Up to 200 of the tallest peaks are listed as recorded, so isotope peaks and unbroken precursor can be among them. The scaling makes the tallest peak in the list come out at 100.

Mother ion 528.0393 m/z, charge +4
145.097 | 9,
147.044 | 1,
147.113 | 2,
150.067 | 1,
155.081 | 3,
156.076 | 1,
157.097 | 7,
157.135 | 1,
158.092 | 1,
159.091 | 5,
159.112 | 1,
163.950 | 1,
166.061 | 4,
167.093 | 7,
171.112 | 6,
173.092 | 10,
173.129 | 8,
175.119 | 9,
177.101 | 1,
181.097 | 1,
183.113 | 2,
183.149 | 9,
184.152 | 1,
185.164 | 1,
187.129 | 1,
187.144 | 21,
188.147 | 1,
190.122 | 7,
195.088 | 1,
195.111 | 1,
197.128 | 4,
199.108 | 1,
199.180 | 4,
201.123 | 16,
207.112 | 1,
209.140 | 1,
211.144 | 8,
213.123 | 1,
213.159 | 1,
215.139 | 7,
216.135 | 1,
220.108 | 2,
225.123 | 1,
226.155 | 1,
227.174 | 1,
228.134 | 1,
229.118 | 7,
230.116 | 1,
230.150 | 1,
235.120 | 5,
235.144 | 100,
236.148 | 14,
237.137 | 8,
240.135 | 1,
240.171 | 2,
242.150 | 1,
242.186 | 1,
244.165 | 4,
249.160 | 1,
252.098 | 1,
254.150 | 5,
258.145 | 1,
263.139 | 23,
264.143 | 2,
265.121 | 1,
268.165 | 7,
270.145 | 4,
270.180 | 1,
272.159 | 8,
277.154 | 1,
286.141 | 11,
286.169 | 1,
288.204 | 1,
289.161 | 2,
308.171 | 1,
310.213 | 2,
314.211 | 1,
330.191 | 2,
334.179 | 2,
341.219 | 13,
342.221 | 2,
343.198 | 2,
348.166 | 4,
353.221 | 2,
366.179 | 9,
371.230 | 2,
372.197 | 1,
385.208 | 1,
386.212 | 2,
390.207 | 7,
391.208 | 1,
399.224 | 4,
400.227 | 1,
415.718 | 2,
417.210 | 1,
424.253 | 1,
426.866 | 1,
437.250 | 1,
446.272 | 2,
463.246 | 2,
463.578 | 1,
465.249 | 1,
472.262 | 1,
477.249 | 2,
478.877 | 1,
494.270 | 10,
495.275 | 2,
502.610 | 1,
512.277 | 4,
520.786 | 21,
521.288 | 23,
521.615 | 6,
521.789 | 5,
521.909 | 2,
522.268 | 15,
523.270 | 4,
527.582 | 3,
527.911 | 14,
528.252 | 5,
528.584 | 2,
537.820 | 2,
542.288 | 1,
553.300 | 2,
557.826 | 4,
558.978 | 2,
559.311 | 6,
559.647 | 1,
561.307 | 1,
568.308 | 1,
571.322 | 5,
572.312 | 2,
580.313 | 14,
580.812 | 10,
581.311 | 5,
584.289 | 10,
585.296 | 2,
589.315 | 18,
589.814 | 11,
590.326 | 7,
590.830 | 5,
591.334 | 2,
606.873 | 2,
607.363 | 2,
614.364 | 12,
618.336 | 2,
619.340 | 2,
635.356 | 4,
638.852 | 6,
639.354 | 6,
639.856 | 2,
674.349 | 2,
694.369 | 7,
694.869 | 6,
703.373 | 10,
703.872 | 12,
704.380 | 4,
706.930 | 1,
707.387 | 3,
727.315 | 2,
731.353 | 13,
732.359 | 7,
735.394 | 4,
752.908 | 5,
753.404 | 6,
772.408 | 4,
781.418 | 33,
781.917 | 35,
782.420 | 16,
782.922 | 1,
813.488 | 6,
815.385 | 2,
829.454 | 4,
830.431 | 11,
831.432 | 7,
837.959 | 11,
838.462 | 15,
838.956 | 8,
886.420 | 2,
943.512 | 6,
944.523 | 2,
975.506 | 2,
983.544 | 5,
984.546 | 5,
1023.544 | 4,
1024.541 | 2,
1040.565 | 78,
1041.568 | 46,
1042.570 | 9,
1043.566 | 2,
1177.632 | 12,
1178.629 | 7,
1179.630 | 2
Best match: YVATLGVEVHPLVFH(cam)TNR, probability 0.90
Formula: C97H149N27O26
Precursor mass error: +5.4 ppm
Intensity explained: 74%
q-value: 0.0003
Source protein: GTP-binding nuclear protein Ran (RAN, P62826)
Species: Homo sapiens
Observed mass: 2108.128 Da
Residues the ladder does not order: Y1-V2
Peak assignments: 175.119 [y1], 289.161 [y2], 390.207 [y3], 584.289 [y4], 731.353 [y5], 366.179 [y5^2+], 830.431 [y6], 415.718 [y6^2+], 943.512 [y7], 472.262 [y7^2+], 1040.565 [y8], 520.786 [y8^2+], 1177.632 [y9], 589.315 [y9^2+], 638.852 [y10^2+], 703.373 [y11^2+], 752.908 [y12^2+], 781.418 [y13^2+], 521.288 [y13^3+], 837.959 [y14^2+], 558.978 [y14^3+], 263.139 [b2], 334.179 [b3], 158.092 [y1-NH3], 372.197 [y3-H2O], 1023.544 [y8-NH3], 512.277 [y8-NH3^2+], 580.313 [y9-H2O^2+], 694.369 [y11-H2O^2+], 772.408 [y13-H2O^2+], 829.454 [y14-NH3^2+], 417.210 [b4-H2O], 235.144 [a2], 145.097 [int. AT-CO], 155.081 [int. AT-H2O], 157.097 [int. GV], 171.112 [int. VA], 173.092 [int. AT], 183.149 [int. PL-CO], 185.164 [int. LV-CO], 187.144 [int. TL-CO], 197.128 [int. TL-H2O], 201.123 [int. VE-CO], 209.140 [int. VH-CO], 211.144 [int. PL], 213.159 [int. LV], 215.139 [int. TL], 229.118 [int. VE], 235.120 [int. HP], 237.137 [int. VH], 254.150 [int. VAT-H2O], 270.180 [int. LGV], 272.159 [int. VAT], 286.141 [int. GVE], 310.213 [int. PLV], 343.198 [int. ATLG], 371.230 [int. TLGV], 385.208 [int. GVEV], 399.224 [int. LGVE], 465.249 [int. VEVH], 184.152 [int. PL-CO isotope], 188.147 [int. TL-CO isotope], 236.148 [a2 isotope], 264.143 [b2 isotope], 391.208 [y3 isotope], 400.227 [int. LGVE isotope], 580.812 [y9-H2O^2+ isotope], 581.311 [y9-H2O^2+ 2nd isotope], 585.296 [y4 isotope], 589.814 [y9^2+ isotope], 639.354 [y10^2+ isotope], 639.856 [y10^2+ 2nd isotope], 694.869 [y11-H2O^2+ isotope], 703.872 [y11^2+ isotope], 704.380 [y11^2+ 2nd isotope], 732.359 [y5 isotope], 753.404 [y12^2+ isotope], 781.917 [y13^2+ isotope], 782.420 [y13^2+ 2nd isotope], 782.922 [y13^2+ 3rd isotope], 831.432 [y6 isotope], 838.462 [y14^2+ isotope], 944.523 [y7 isotope], 1024.541 [y8-NH3 isotope], 1041.568 [y8 isotope], 1042.570 [y8 2nd isotope], 1043.566 [y8 3rd isotope], 1178.629 [y9 isotope], 1179.630 [y9 2nd isotope]

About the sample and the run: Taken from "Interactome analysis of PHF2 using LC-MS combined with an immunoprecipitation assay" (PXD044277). Species of origin: Homo sapiens. For digestion, trypsin was used. For these measurements the instrument was Q Exactive and fragmentation was done by HCD.